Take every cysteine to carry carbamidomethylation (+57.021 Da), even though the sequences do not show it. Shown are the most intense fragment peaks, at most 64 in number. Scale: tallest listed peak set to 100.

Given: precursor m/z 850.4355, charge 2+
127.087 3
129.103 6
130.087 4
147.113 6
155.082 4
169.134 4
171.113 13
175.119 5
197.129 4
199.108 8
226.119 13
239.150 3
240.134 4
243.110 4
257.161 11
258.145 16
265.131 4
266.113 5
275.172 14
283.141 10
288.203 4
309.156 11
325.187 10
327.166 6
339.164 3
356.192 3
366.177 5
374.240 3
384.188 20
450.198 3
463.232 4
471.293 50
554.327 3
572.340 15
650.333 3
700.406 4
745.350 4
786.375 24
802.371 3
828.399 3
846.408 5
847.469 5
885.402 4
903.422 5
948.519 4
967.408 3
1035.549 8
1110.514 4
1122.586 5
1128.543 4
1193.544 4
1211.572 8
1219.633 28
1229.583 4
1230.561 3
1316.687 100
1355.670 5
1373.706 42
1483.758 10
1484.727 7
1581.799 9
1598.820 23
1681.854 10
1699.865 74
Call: TPQGPPSSTFQTPVQK [high]
Mods: none | Formula: C75H118N20O25 | Monoisotopic mass: 1698.8577 Da | Bond coverage: 15 of 15 | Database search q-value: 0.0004 | Protein: Coronin (SMACR_02227, A0A8S8ZN49) | Position in protein: 504-519 | Order not shown by the fragments: none
Fragment ions:
1316.687 y(12)
1699.865 precursor
471.293 y(4)
1373.706 y(13)
1219.633 y(11)
1598.820 y(15)
384.188 b(4)
258.145 y(2)-NH3
572.340 y(5)
275.172 y(2)
171.113 a(2)
226.119 int. PQ
309.156 b(3)-H2O
257.161 y(2)-H2O
1483.758 y(14)-H2O
325.187 int. PVQ
283.141 int. PQG
1581.799 y(15)-NH3
1035.549 y(9)
199.108 b(2)
1211.572 b(12)-H2O
147.113 y(1)
129.103 y(1)-H2O
327.166 b(3)
847.469 y(7)
366.177 b(4)-H2O
1122.586 y(10)
155.082 int. GP
948.519 y(8)
169.134 int. PV-CO
130.087 y(1)-NH3
197.129 int. PV
1229.583 b(12)
1128.543 b(11)
1110.514 b(11)-H2O
700.406 y(6)
463.232 b(5)-H2O
127.087 int. GP-CO
650.333 y(12)-NH3^2
554.327 y(5)-H2O
374.240 y(3)
356.192 a(4)

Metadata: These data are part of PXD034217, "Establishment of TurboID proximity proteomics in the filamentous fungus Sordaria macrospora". The sample material stems from Sordaria macrospora. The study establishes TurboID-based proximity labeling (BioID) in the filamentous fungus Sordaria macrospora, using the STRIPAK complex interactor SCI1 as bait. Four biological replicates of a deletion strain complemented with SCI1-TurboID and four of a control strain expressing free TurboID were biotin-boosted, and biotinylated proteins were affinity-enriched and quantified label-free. Conditions of this sample: material: mycelium; medium: Sordaria Westergaard's medium with 50 nM biotin and 40 mg/L arginine; time: 4 days growth; treatment: biotin boost 10 µM, 30 min; extract: biotin affinity purification (Strep-Tactin). Digested with trypsin. Measurements were performed with Q Exactive HF as the instrument. Note that fragments of known charge are reported as if singly charged.